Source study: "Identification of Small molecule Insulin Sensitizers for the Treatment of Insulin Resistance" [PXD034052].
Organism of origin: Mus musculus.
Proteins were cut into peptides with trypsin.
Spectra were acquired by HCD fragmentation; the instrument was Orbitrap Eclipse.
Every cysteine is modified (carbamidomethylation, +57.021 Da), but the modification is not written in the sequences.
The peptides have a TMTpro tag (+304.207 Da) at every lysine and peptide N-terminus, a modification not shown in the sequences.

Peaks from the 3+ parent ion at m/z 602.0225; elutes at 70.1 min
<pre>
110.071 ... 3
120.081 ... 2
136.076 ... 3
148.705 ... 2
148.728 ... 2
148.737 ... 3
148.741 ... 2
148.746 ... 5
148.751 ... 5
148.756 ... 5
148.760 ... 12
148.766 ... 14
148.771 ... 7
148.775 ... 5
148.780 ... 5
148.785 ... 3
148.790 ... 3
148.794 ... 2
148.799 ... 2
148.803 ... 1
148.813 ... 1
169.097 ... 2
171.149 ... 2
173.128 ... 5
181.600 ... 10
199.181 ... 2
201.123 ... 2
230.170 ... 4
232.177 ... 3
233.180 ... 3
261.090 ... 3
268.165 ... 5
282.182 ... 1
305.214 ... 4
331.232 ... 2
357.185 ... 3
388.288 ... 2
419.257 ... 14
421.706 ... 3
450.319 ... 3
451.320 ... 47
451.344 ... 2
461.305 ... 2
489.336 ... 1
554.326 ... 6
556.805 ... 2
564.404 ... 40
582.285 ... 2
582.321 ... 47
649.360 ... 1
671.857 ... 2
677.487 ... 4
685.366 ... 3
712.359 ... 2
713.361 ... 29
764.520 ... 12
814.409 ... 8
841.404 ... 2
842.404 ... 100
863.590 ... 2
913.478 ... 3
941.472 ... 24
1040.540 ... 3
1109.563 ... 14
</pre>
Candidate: NYMEVVSLLK
Match probability: 99%
Close rivals: none
PTMs: only the fixed ones | Elemental formula: C70[13C]14H140N14[15N]4O22S | Calculated mass: 1803.0461 Da | Error: -0.3 ppm | Matched intensity: 72% | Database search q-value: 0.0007 | Protein's organism: Mus musculus
Labelled peaks:
842.40: b4
582.32: b2
451.32: y1
564.40: y2
713.36: b3
941.47: b5
419.26: b1
1109.56: b7-18
764.52: y4
814.41: a4
554.33: a2
173.13: int(SL-28)
305.21: tag ion
677.49: y3
685.37: a3
136.08: immonium Y
913.48: a5
1040.54: b6
261.09: int(ME)
201.12: int(SL)
863.59: y5